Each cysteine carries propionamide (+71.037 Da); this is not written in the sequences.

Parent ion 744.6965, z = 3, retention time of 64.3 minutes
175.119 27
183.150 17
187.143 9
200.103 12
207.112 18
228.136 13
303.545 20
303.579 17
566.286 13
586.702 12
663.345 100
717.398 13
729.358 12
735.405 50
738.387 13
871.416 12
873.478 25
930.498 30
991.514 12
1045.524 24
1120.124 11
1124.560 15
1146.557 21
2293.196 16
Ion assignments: {"175.119": "y_1 +R", "566.286": "y_4 +YLD", "663.345": "y_5 +P", "873.478": "y_7 +PL", "930.498": "y_8 +G", "1045.524": "y_9 +D", "1146.557": "y_10 +T", "228.136": "b_3 +GVA", "871.416": "b_9", "729.358": "y_13-NH3²⁺", "200.103": "AQ internal"}
First choice: GVAQETDGLSQTDGPLPYLDR [0.90]
Mods: none
Formula: C95H150N26O36
Calculated monoisotopic mass: 2231.0706 Da
Precursor mass error: -1.3 ppm
Matched intensity: 57%
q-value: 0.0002

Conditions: Sample: Bos taurus. Cleavage enzyme: trypsin. MS used: Q Exactive HF.